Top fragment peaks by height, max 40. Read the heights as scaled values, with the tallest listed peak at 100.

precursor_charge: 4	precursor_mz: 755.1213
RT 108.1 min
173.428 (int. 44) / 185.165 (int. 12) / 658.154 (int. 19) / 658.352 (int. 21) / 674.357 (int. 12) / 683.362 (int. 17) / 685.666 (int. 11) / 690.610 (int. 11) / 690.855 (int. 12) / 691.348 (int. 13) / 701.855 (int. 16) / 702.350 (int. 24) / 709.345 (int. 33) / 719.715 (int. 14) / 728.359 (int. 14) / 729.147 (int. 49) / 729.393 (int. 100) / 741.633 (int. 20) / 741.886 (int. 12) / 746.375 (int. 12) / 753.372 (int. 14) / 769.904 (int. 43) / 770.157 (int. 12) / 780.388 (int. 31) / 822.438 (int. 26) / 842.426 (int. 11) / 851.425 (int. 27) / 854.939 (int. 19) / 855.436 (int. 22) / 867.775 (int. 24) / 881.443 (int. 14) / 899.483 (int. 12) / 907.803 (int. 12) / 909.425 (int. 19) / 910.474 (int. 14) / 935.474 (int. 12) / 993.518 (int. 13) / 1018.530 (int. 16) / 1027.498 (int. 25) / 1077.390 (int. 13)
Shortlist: {"FKDYLVDLSDTEAAKNNELAAGYAVN[+0.9840]GK": 0.45}
Precursor neutral mass: 3016.456 Da
What each peak is:
- 709.345: y7
- 780.388: y8
- 851.425: y9
- 881.443: b7
- 1027.498: b18^2

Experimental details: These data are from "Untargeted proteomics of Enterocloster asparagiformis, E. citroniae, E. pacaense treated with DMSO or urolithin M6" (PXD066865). Digestion protease: trypsin. The instrument was Orbitrap Fusion.